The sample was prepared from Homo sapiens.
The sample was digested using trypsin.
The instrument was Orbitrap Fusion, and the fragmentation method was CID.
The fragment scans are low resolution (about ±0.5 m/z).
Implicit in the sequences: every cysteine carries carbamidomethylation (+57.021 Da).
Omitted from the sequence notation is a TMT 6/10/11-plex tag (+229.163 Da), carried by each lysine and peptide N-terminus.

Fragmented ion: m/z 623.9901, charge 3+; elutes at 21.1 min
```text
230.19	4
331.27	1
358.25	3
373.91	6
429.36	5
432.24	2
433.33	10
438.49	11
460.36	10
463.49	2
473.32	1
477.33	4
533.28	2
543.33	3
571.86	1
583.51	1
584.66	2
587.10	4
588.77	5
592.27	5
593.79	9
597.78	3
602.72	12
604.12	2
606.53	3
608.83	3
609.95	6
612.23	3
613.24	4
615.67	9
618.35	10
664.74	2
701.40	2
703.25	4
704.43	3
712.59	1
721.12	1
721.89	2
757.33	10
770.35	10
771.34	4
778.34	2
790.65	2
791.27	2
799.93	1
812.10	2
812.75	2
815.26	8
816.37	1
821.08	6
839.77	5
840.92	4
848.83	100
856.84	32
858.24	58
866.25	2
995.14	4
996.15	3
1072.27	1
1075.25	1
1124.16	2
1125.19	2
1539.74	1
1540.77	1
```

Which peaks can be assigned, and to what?
373.91 y4++; 438.49 y5++ +E; 757.33 y10++; 358.25 b1 +Q; 429.36 b2 +A; 543.33 b3 +N; 703.25 b4 +C; 612.23 b8++; 791.27 b9++ +K; 848.83 b10++ +D; 618.35 precursor-H2O+++

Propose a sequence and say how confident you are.
QANCYEEVKDR
Probability: 99%
Not ruled out: nothing close

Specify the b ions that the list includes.
b1, b2, b3, b4, b8, b9 and b10.